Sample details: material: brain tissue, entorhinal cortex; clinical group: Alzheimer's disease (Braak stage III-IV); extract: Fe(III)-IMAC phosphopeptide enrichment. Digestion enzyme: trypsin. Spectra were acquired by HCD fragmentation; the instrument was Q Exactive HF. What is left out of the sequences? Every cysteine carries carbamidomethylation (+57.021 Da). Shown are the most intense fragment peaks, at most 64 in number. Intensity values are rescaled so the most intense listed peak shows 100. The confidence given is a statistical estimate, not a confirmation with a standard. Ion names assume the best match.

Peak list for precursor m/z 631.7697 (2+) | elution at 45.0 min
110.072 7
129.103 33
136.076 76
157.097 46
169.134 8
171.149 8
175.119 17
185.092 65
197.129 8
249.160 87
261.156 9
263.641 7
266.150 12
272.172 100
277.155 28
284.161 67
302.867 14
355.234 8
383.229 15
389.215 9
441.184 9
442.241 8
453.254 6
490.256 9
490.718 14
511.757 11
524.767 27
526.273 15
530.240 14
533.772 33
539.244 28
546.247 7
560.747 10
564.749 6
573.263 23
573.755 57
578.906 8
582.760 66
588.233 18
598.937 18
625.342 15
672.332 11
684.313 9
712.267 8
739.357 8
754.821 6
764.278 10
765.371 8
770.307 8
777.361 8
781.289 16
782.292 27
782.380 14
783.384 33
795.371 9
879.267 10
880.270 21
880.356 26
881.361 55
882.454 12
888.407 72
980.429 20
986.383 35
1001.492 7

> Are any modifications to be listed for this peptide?
Yes, it is modified: phosphorylation on S7.

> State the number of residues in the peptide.
A total of 11 residues.

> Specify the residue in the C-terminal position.
It is lysine (K).

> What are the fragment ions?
[(261.156, "y2+"), (770.307, "y7+"), (986.383, "y9+"), (277.155, "b2+"), (129.103, "y1-H2O+"), (573.263, "y6-H3PO4+"), (672.332, "y7-H3PO4+"), (888.407, "y9-H3PO4+"), (1001.492, "y10-H3PO4+"), (249.160, "a2+"), (136.076, "Imm-Y")]

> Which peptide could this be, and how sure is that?
  YLSEVAS[Phospho]GDNK, probability 99%

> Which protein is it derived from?
14-3-3 protein beta/alpha (YWHAB, P31946), residues 130 to 140.

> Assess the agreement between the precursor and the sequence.
The calculated m/z is 631.7687, so the error is +1.6 ppm.

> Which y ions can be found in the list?
y2, y7 and y9.